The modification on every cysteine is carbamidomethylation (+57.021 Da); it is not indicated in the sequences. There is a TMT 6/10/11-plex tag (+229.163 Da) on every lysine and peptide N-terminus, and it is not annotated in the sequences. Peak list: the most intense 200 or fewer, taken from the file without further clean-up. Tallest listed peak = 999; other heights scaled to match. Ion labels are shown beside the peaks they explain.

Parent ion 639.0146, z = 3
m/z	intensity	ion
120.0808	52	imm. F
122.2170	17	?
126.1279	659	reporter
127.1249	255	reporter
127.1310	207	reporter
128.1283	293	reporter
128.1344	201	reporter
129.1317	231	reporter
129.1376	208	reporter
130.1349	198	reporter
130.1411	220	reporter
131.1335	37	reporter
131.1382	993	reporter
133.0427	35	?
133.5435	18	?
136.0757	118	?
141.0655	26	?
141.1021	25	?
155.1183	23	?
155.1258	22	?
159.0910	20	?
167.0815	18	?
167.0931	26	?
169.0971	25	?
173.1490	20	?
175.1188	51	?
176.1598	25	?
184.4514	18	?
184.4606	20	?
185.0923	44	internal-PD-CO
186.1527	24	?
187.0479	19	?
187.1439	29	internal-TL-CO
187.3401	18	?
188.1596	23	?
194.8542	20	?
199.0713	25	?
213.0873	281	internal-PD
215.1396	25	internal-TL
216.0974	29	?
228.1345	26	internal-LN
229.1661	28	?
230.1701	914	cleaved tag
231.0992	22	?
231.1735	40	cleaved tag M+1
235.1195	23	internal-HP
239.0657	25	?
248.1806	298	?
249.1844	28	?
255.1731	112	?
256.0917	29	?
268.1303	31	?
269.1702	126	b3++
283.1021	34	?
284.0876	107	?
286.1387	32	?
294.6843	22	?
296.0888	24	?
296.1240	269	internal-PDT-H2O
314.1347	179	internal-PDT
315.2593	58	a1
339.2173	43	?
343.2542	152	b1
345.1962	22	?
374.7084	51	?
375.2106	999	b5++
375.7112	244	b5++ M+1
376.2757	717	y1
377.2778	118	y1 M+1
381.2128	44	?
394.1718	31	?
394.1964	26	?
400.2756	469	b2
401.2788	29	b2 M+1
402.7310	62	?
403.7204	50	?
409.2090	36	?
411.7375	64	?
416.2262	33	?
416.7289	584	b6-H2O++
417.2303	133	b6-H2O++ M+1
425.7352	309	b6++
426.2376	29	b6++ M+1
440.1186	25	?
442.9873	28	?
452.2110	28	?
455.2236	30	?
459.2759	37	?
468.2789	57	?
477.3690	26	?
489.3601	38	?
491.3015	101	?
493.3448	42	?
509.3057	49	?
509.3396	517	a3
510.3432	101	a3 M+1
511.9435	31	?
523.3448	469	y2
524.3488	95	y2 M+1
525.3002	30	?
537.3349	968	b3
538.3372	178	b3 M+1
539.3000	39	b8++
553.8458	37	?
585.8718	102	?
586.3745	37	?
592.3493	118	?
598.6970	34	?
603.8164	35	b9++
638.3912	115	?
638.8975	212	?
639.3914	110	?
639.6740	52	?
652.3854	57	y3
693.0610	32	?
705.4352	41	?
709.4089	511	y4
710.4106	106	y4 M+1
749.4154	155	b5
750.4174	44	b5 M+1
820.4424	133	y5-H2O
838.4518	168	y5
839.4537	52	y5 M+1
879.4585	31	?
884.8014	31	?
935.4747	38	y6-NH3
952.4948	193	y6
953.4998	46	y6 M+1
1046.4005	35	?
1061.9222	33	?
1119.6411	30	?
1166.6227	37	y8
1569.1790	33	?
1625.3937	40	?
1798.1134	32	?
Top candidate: LGHPDTLNQ[Deamidated]GEFK (99%)
Mods: deamidation on Q9; Calculated monoisotopic mass: 1914.0253 Da; Mass error: -1.7 ppm; Intensity explained: 79%; Backbone bonds with an ion: 11 of 12; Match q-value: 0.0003; Protein: Protein S100-A9 (S100A9, P06702); Precursor neutral mass: 1914.022 Da; Order not shown by the fragments: P4-D5

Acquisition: Sample: Homo sapiens. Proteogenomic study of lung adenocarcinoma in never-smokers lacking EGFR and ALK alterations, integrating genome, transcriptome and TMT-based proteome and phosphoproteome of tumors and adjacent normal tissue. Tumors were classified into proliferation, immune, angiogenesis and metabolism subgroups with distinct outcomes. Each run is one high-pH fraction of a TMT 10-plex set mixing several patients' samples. Cleaved with trypsin. Spectra from Q Exactive, fragmentation method HCD.